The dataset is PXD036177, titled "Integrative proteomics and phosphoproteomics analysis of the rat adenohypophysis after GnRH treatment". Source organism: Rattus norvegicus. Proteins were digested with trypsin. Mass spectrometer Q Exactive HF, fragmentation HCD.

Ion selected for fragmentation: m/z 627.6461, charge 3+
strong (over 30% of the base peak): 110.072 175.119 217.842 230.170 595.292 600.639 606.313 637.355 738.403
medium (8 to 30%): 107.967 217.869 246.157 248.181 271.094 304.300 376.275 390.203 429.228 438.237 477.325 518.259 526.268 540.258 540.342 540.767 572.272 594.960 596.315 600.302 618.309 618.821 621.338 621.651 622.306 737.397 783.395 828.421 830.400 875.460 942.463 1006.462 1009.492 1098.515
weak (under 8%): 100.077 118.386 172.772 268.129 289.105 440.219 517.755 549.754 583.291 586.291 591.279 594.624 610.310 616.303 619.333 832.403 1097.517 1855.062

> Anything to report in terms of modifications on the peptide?
Yes. To be listed: a TMT 6/10/11-plex tag on the N-terminus, oxidation on M1, carbamidomethylation on C4, carbamidomethylation on C9 and a TMT 6/10/11-plex tag on K11.

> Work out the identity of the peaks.
376.28 [y1], 477.33 [y2], 637.36 [y3], 738.40 [y4], 875.46 [y5], 438.24 [y5(2+)], 1006.46 [b6], 572.27 [b7(2+)], 429.23 [y5-H2O(2+)], 828.42 [b5-CH4SO], 942.46 [b6-CH4SO], 606.31 [prec-CH4SO(3+)], 110.07 [H immonium], 230.17 [tag ion]

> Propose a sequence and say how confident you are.
- (tmt)-M(ox)LNC(cam)QNHTC(cam)TK(tmt)	near certain

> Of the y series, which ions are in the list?
y1, y2, y3, y4 and y5.

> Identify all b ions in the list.
b6 and b7.

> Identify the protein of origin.
Nuclear transcription factor, X-box binding-like 1 (Nfxl1, F1LNF3), residues 675 to 685; number of other genes with the same peptide: 1.